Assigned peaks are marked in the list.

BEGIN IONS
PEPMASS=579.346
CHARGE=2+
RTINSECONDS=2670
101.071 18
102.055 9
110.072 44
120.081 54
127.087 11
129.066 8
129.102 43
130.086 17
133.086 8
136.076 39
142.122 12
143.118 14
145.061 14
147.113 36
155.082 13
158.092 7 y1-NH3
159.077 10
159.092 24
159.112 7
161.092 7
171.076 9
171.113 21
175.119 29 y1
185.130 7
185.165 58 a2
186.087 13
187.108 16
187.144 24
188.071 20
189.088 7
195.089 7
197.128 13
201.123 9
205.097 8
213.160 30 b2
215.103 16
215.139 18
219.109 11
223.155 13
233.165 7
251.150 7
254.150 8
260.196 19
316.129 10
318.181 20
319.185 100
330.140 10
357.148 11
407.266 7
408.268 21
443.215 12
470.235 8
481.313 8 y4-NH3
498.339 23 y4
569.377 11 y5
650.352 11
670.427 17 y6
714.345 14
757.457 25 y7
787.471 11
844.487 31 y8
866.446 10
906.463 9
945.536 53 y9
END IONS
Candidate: VLTSSTAPLIR (confident, 99%)
PTMs: none; Explained intensity: 25%; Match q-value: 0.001; Species: Drosophila melanogaster; Neutral mass: 1156.677 Da

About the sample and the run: Sample organism: Drosophila melanogaster. enzyme=trypsin. Fragment spectra were generated by HCD and measured on Q Exactive.